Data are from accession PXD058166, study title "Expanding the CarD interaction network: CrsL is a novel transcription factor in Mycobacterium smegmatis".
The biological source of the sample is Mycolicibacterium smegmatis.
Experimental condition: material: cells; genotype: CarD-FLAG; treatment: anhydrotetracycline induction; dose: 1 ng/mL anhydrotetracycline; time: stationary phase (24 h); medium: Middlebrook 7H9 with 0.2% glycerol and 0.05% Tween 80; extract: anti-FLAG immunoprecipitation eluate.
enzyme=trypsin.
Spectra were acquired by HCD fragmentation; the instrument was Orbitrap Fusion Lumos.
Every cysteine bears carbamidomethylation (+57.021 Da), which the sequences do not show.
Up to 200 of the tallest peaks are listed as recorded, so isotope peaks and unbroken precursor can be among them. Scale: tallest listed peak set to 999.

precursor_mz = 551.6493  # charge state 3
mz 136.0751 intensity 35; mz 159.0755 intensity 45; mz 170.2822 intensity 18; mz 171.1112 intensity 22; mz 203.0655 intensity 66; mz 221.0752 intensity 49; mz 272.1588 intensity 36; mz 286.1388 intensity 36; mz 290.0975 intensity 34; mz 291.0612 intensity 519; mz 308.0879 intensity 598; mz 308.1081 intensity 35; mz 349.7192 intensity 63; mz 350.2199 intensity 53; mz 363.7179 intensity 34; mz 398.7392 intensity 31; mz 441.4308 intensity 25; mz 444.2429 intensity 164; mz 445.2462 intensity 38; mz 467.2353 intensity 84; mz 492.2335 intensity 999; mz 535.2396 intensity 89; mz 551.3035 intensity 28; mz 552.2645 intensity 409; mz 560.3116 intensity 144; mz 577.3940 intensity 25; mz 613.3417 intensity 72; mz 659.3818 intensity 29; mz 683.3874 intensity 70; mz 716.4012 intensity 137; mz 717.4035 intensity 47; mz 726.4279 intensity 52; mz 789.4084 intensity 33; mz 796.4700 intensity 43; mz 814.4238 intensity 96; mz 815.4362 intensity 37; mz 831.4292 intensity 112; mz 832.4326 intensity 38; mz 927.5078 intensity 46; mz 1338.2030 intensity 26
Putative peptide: KYLHAIIGDVVPAEK
Match confidence: probable
Formula: C77H125N19O21 | Theoretical neutral mass: 1651.9297 Da | Intensity explained: 13% | Bond coverage: 5 of 14 | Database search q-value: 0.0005 | Organism: Mycolicibacterium smegmatis
Peak labels:
imm Y 136.0751
y5++ 272.1588
b6++ 363.7179
y4 444.2429
y4 iso1 445.2462
b5 613.3417
b6 726.4279
y8 814.4238
y9 927.5078
Probable second peptide in the scan: SALDGVANLSR (2+), giving b2 159.0755, y5 560.3116, y6 659.3818, y7 716.4012, y8 831.4292